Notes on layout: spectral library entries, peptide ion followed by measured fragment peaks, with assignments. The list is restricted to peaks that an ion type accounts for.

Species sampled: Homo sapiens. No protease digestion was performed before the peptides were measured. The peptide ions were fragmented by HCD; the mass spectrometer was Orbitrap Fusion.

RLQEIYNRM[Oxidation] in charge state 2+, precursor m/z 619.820
587.820  100 (precursor-CH4SO++)
611.310  13 (precursor-NH3++)
527.294  13 (b4+)
610.813  10 (precursor-H2O++)
136.075  8 (immonium Y)
640.378  7 (b5+)
775.445  6 (a6+)
510.267  6 (b4-NH3+)
112.086  5 (immonium R-NH3)
917.484  5 (b7+)
803.439  5 (b6+)
612.383  5 (a5+)
499.299  5 (a4+)
86.096  4 (immonium L/I)
537.296  3 (b8++)
1018.534  3 (y8-CH4SO+)
889.493  3 (a7+)
623.352  3 (b5-NH3+)
900.458  3 (b7-NH3+)
398.249  3 (b3+)
786.414  2 (b6-NH3+)
905.447  2 (y7-CH4SO+)
253.166  2 (b2-NH3+)
ID confidence: firm

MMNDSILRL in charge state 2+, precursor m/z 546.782
830.479  100 (y7+)
86.097  72 (immonium L/I)
104.053  47 (immonium M)
173.129  39 (int SI-CO)
235.095  38 (a2+)
601.408  33 (y5+)
716.435  26 (y6+)
961.522  26 (y8+)
201.125  19 (int SI)
263.090  18 (b2+)
401.290  16 (y3+)
288.205  14 (y2+)
481.238  12 (b8++)
271.178  11 (y2-NH3+)
514.376  9 (y4+)
230.079  9 (int ND)
183.114  8 (int SI-H2O)
813.453  8 (y7-NH3+)
87.056  8 (immonium N)
537.778  7 (precursor-H2O++)
88.040  7 (immonium D)
944.493  7 (y8-NH3+)
132.103  6 (y1+)
ID confidence: firm

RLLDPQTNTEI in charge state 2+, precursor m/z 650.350
498.304  100 (b4+)
584.802  53 (b10++)
641.343  32 (precursor-H2O++)
723.415  29 (b6+)
575.796  28 (b10-H2O++)
938.505  16 (b8+)
1039.553  16 (b9+)
520.280  15 (b9++)
243.134  15 (y2-H2O+)
824.462  14 (b7+)
1168.593  14 (b10+)
383.277  13 (b3+)
511.276  12 (b9-H2O++)
132.102  9 (y1+)
231.097  8 (int TE)
481.277  8 (b4-NH3+)
695.420  7 (a6+)
261.144  6 (y2+)
802.393  6 (y7+)
1021.541  6 (b9-H2O+)
355.282  6 (a3+)
203.102  6 (int TE-CO)
102.055  6 (immonium E)
806.456  5 (b7-H2O+)
253.167  5 (b2-NH3+)
216.098  5 (int TN)
270.193  4 (b2+)
226.119  4 (int PQ)
213.088  4 (int DP)
1011.563  4 (a9+)
577.286  4 (y5+)
198.087  3 (int TN-H2O)
595.357  3 (b5+)
ID confidence: firm

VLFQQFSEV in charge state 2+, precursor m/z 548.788
118.087  100 (y1+)
120.082  92 (immonium F)
229.121  47 (y2-H2O+)
86.097  46 (immonium L/I)
84.045  38 (immonium E-H2O)
185.167  37 (a2+)
213.162  34 (b2+)
276.137  33 (int FQ)
102.056  32 (immonium E)
217.084  29 (int SE)
199.073  20 (int SE-H2O)
334.165  17 (y3+)
247.132  17 (y2+)
616.353  16 (b5+)
101.072  14 (immonium Q)
404.198  13 (int FQQ)
189.089  13 (int SE-CO)
763.423  11 (b6+)
257.127  11 (int QQ)
488.293  10 (b4+)
481.237  9 (y4+)
979.500  8 (b8+)
609.295  7 (y5+)
316.154  6 (y3-H2O+)
360.232  6 (b3+)
233.167  5 (int LF-CO)
389.223  5 (int LFQ)
850.456  5 (b7+)
261.163  4 (int LF)
ID confidence: firm

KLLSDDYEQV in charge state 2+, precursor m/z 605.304
964.462  100 (b8+)
546.765  76 (b9++)
835.420  63 (b7+)
136.075  53 (immonium Y)
1092.520  53 (b9+)
229.118  42 (y2-NH3+)
672.357  42 (b6+)
228.134  36 (y2-H2O+)
596.792  32 (precursor-NH3++)
246.145  30 (y2+)
118.086  28 (y1+)
355.270  25 (b3+)
102.055  24 (immonium E)
101.071  21 (immonium Q)
482.735  21 (b8++)
596.298  17 (precursor-H2O++)
86.096  16 (immonium L/I)
318.093  14 (int SDD)
557.329  13 (b5+)
337.259  8 (b3-H2O+)
537.760  8 (b9-H2O++)
538.254  8 (y4+)
817.409  8 (b7-H2O+)
242.186  7 (b2+)
358.160  7 (y3-NH3+)
807.426  7 (a7+)
203.066  7 (int SD)
ID confidence: firm

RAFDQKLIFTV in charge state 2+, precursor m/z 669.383
490.241  100 (b4+)
746.396  46 (b6+)
618.301  44 (b5+)
972.564  37 (b8+)
421.238  34 (b7-H2O++)
120.080  33 (immonium F)
430.243  29 (b7++)
219.134  27 (y2+)
859.480  25 (b7+)
473.215  23 (b4-NH3+)
831.486  22 (a7+)
249.123  20 (int FT)
944.567  19 (a8+)
486.785  18 (b8++)
660.379  17 (precursor-H2O++)
601.838  14 (b10-H2O++)
221.128  14 (int FT-CO)
375.214  12 (b3+)
1119.633  12 (b9+)
560.319  11 (b9++)
233.165  11 (int IF-CO)
348.192  8 (y3-H2O+)
610.842  8 (b10++)
1091.638  8 (a9+)
729.374  7 (b6-NH3+)
841.468  7 (b7-H2O+)
366.203  7 (y3+)
261.159  7 (int IF)
201.123  6 (y2-H2O+)
ID confidence: firm